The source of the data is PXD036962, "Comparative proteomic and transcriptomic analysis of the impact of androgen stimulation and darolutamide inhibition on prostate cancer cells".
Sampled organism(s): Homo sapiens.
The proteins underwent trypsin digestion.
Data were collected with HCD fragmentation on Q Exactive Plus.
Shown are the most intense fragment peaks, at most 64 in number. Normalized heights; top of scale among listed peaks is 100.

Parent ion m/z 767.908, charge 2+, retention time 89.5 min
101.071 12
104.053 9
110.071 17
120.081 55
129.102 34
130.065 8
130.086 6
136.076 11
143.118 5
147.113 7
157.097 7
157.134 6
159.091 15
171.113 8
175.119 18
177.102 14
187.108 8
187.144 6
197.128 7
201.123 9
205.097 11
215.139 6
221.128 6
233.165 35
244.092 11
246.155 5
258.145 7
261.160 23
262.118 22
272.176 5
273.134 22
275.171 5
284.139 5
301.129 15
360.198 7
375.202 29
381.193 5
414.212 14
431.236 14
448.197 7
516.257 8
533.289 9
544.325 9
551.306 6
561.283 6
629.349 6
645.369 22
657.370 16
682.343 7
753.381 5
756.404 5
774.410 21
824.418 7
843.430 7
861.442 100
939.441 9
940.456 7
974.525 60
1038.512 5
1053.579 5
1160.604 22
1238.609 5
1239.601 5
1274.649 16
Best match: LFNWLSETLANAR [confident, 99%]
Modified residues: none
Calculated monoisotopic mass: 1533.7940 Da
Residues the ladder does not order: L1-F2
Peak labels:
mz,ion
120.081,imm F
159.091,imm W
175.119,y1
187.144,int. TL-CO
197.128,int. TL-H2O
201.123,int. LS
215.139,int. TL
233.165,a2
246.155,y2
261.160,b2
262.118,int. FN
273.134,int. NW-CO
301.129,int. NW
360.198,y3
375.202,b3
414.212,y4-NH3
431.236,y4
448.197,int. FNW
533.289,a4
544.325,y5
561.283,b4
645.369,y6
756.404,y7-H2O
774.410,y7
843.430,y8-H2O
861.442,y8
974.525,y9
1160.604,y10
1274.649,y11